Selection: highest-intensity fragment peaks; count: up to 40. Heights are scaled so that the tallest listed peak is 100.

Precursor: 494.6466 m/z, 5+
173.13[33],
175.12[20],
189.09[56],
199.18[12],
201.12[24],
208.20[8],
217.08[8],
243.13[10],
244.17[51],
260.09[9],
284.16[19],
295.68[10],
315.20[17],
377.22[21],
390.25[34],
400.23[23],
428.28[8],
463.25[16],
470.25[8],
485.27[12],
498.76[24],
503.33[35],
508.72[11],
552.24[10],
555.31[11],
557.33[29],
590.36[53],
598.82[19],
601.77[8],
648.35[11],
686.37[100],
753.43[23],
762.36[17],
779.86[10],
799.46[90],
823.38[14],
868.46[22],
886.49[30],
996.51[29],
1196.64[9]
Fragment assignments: y(1)+ +R = 175.12, y(3)+ +SK = 390.25, y(4)+ +L = 503.33, y(5)+ +S = 590.36, y(5)++ = 295.68, y(6)+ +Y = 753.43, y(6)++ = 377.22, y(7)+ +D = 868.46, y(8)++ +A = 470.25, y(9)+ +G = 996.51, y(9)++ = 498.76, y(10)++ +L = 555.31, y(11)+ +S = 1196.64, y(11)++ = 598.82, y(12)++ +V = 648.35, internal SGD = 260.09
Candidates, best first:
  ASGDTDAKYHQVSLGADYSLSKR	0.99
Modified residues: none
Mass error: +1.4 ppm
Explained intensity: 35%
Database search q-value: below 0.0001
Precursor neutral mass: 2468.197 Da

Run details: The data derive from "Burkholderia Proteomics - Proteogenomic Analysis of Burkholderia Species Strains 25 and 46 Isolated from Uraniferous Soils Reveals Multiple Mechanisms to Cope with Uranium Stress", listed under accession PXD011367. Biological source: Burkholderia sp. H5.7(2011). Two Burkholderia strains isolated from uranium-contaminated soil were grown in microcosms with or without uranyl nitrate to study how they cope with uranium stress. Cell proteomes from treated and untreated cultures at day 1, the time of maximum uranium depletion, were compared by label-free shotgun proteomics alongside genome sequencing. Experimental condition: strain: SRS-46; genome: SAMN08567954; material: cells; treatment: uranyl nitrate; dose: 1000 µM uranium; time: 1 day; medium: 4 M medium with 0.04% yeast extract. Proteins were subjected to digestion with trypsin. What were the spectra measured on? Q Exactive.